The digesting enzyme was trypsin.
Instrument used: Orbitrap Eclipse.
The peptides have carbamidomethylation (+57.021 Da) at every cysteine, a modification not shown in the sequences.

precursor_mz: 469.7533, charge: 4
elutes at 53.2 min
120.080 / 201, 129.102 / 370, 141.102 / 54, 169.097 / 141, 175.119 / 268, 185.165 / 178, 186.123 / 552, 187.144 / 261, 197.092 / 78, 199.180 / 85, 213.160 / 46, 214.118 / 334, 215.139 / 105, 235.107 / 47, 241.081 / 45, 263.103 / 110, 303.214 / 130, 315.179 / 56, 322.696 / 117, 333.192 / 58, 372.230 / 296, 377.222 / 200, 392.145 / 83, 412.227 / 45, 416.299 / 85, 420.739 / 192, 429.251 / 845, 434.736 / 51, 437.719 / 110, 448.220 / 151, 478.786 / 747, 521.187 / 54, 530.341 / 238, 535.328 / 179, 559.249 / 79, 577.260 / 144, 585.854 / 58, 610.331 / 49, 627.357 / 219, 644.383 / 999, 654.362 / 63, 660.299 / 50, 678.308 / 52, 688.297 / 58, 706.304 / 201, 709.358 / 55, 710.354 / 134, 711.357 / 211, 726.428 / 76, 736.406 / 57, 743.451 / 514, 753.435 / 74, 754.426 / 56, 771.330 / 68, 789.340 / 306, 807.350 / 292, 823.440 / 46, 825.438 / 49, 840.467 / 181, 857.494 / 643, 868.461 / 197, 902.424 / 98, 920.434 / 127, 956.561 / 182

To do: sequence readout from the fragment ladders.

Taking the precursor at m/z 469.7533 with its charge of 4+, we get a neutral mass of 1874.984 Da.

Take water plus a proton (19.018) as the start and read the y series from the C-terminus:
y1 175.119: +156.101 = R
y2 303.214: +128.095 = K
y3 416.299: +113.085 = L/I
y4 530.341: +114.042 = N
y5 644.383: +114.042 = N
y6 743.451: +99.068 = V
y7 857.494: +114.043 = N
y8 956.561: +99.067 = V
Step from the last y ion to MH+: 919.43 = a stretch of undetermined residues

Starting from a proton (1.007), the b series reads from the N-terminus:
b2 186.123: +185.116 = possibly G + K (order not shown)
b3 333.192: +147.069 = F
b4 448.220: +115.028 = D
b5 577.260: +129.040 = E
b6 706.304: +129.044 = E
b7 807.350: +101.046 = T
b8 920.434: +113.084 = L/I

Reading, N- to C-terminus: <185.116>FDEETLVNVNNLKR (unresolved stretches are given as masses). Each L may be isoleucine.

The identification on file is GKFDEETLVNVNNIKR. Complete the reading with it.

The gap of 185.116 is GK, calculated 185.116.
Calculated mass 1874.985 Da; observed 1874.984 Da.

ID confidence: 0.99
Interpreted peaks: 120.08 is immonium F, 169.10 is b2-NH3, 175.12 is y1, 185.17 is internal-LV-CO, 186.12 is b2, 187.14 is internal-TL-CO, 213.16 is internal-LV, 214.12 is internal-VN, 215.14 is internal-TL, 235.11 is internal-FD-CO, 263.10 is internal-FD, 303.21 is y2, 315.18 is b3-H2O, 322.70 is y5(2+), 333.19 is b3, 372.23 is y6(2+), 392.15 is internal-FDE, 416.30 is y3, 420.74 is y7-NH3(2+), 429.25 is y7(2+), 448.22 is b4, 478.79 is y8(2+), 521.19 is internal-FDEE, 530.34 is y4, 535.33 is y9(2+), 559.25 is b5-H2O, 577.26 is b5, 585.85 is y10(2+), 627.36 is y5-NH3, 644.38 is y5, 678.31 is a6, 688.30 is b6-H2O, 706.30 is b6, 726.43 is y6-NH3, 743.45 is y6, 789.34 is b7-H2O, 807.35 is b7, 840.47 is y7-NH3, 857.49 is y7, 902.42 is b8-H2O, 920.43 is b8, 956.56 is y8